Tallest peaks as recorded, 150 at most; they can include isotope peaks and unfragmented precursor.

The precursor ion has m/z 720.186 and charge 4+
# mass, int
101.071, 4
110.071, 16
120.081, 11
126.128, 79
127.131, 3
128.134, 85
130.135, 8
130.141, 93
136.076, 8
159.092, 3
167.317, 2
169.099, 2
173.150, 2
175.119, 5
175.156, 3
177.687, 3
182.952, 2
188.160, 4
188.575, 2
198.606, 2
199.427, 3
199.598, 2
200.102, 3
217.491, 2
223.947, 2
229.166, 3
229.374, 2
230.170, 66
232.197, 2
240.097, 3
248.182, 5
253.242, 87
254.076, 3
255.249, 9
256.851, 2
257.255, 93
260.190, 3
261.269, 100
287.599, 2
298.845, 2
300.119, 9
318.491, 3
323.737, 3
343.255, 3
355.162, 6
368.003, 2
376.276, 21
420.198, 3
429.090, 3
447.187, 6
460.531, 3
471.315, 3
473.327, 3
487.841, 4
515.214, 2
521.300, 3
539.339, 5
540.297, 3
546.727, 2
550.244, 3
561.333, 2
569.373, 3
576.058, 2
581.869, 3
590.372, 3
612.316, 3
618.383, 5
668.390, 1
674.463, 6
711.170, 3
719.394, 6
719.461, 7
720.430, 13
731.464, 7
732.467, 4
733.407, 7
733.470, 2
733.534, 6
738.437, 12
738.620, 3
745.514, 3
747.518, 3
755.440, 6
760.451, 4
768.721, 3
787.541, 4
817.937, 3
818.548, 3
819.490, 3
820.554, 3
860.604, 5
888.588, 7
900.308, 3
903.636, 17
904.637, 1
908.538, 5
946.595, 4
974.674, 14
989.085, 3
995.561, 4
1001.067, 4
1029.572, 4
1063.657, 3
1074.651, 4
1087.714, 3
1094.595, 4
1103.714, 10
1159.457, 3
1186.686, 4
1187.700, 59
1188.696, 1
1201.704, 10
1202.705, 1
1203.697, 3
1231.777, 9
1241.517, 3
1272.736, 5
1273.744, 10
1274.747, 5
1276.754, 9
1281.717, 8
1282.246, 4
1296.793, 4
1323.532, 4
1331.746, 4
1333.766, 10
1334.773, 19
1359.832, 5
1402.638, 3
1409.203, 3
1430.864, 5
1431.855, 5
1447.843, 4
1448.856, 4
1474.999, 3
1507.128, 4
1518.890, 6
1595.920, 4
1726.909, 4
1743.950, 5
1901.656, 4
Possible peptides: {"[+229.1629]-SK[+229.1629]LTPSDFLAQQEAGIK[+229.1629]K[+229.1629]": "99%"}
PTMs: a TMT 6/10/11-plex tag on the N-terminus, a TMT 6/10/11-plex tag on K2, a TMT 6/10/11-plex tag on K17 and a TMT 6/10/11-plex tag on K18
Chemical formula: C119[13C]16H225N27[15N]4O36
Calculated monoisotopic mass: 2876.7147 Da
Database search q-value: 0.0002
Protein: CDV3-like protein (MGAL_10B034411, A0A8B6FRT1)
Location: 22-39
Species: Mytilus galloprovincialis
Precursor neutral mass: 2876.715 Da
Order not fixed by the main ion series: S1-K2, P5-D7, G15-I16
Peak annotations:
  376.276 y1
  733.534 y2
  903.636 y4
  974.674 y5
  487.841 y5++
  1103.714 y6
  1231.777 y7
  1359.832 y8
  1430.864 y9
  995.561 y14++
  674.463 b2
  787.541 b3
  888.588 b4
  1187.700 b7
  1334.773 b8
  1447.843 b9
  1518.890 b10
  1272.736 y17-NH3++
  300.119 internal PSD
  447.187 internal PSDF
  101.071 imm(Q)
  120.081 imm(F)
  230.170 tag ion
  126.128 reporter ion
  127.131 reporter ion
  128.134 reporter ion
  130.135 reporter ion
  130.141 reporter ion
  904.637 y4 13C
  1188.696 b7 13C
  1431.855 y9 13C
  1448.856 b9 13C

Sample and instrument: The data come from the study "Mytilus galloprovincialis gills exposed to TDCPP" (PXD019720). The material is from Mytilus galloprovincialis. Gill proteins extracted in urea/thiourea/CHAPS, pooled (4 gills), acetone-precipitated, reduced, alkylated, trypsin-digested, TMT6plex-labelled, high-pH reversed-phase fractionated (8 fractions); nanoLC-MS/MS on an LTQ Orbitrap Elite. Experimental condition: run type: fraction series; material: gills; mixed conditions: control, solvent control (acetone) and TDCPP 10 µg/L at 7 and 28 days; extract: high pH reversed-phase peptide fraction; fraction: fraction 7. The proteins had been digested by trypsin. The data come from LTQ Orbitrap Elite.